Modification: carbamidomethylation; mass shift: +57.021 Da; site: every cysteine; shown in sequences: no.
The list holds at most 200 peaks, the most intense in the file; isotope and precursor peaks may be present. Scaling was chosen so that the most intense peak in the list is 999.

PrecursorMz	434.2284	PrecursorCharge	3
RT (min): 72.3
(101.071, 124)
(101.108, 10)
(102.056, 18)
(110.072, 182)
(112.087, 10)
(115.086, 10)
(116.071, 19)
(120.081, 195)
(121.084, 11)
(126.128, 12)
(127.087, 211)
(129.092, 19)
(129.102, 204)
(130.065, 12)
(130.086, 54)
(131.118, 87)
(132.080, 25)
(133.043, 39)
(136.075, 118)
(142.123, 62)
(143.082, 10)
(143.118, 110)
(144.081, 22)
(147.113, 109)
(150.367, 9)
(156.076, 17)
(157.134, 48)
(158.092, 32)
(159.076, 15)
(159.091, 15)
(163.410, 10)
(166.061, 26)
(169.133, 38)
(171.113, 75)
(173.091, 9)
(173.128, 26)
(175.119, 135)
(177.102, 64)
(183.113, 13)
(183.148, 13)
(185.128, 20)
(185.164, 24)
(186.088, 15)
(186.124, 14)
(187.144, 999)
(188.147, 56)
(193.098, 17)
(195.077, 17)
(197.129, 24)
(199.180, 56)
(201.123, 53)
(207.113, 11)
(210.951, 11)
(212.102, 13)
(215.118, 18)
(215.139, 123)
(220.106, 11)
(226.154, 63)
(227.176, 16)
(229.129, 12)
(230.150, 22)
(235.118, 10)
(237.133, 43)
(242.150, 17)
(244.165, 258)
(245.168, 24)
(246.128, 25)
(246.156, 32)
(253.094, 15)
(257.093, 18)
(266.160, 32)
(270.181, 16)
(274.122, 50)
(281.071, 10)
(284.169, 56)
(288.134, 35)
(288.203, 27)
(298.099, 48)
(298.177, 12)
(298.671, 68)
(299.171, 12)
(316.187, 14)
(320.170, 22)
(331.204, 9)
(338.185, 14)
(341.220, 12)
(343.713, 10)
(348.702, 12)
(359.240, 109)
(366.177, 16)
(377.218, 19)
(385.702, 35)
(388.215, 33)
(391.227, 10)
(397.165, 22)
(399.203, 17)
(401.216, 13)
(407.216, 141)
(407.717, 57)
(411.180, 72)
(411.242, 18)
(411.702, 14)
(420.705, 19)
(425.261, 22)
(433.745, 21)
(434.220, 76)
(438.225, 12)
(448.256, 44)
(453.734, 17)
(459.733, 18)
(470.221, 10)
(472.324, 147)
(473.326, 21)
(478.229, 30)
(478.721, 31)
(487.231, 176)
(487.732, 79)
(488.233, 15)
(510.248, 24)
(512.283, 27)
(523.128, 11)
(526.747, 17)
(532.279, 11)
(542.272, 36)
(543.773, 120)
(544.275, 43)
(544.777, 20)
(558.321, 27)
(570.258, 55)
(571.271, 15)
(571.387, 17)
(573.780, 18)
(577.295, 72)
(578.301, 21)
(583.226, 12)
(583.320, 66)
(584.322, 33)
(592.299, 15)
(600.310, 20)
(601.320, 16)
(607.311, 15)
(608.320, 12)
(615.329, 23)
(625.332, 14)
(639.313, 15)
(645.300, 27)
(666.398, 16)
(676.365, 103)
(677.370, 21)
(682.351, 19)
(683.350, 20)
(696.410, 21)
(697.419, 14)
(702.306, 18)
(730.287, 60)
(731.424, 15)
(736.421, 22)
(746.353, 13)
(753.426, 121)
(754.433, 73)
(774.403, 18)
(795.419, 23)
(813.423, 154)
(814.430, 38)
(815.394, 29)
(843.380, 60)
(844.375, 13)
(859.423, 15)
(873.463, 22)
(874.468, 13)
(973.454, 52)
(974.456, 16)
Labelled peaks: 147.11 = y_1 +K, 244.17 = y_2 +P, 448.26 = y_4 +GF, 577.30 = y_5 +E, 676.37 = y_6 +V, 813.42 = y_7 +H, 407.22 = y_7^2, 973.45 = y_8 +C, 487.23 = y_8^2, 543.77 = y_9^2 +I, 600.31 = y_10^2 +I, 215.14 = b_2 +TI, 129.10 = y_1-18, 130.09 = y_1-17, 226.15 = y_2-18, 795.42 = y_7-18, 478.23 = y_8-18^2, 478.72 = y_8-17^2, 197.13 = b_2-18, 187.14 = a_2, 199.18 = int(II-28), 227.18 = int(II), 237.13 = int(HV), 246.13 = int(IC-28), 274.12 = int(IC), 298.10 = int(CH), 366.18 = int(HVE), 397.17 = int(CHV), 411.18 = int(ICH), 510.25 = int(ICHV), 101.11 = immonium K, 102.06 = immonium E, 110.07 = immonium H, 120.08 = immonium F, 133.04 = immonium C(cam), 121.08 = immonium F+i, 188.15 = a_2+i, 245.17 = y_2+i, 407.72 = y_7^2+i, 487.73 = y_8^2+i, 488.23 = y_8^2+2i, 544.28 = y_9^2+i, 544.78 = y_9^2+2i, 578.30 = y_5+i, 677.37 = y_6+i, 814.43 = y_7+i, 974.46 = y_8+i
Top hit: TIICHVEGFPK (very high, 99%)
Modifications: only the fixed ones
Calculated mass: 1299.6645 Da
Precursor mass error: -0.9 ppm
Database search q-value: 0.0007
Source protein: CD166 antigen (Alcam, Q61490)
Species: Mus musculus
Precursor neutral mass: 1299.663 Da

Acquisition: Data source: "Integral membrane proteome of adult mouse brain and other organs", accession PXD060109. The sample analysed here came from Mus musculus. Conditions of this sample: genotype: wild type; material: lung; extract: integral membrane fraction (carbonate-extracted); time: adult. Proteolytic enzyme: trypsin.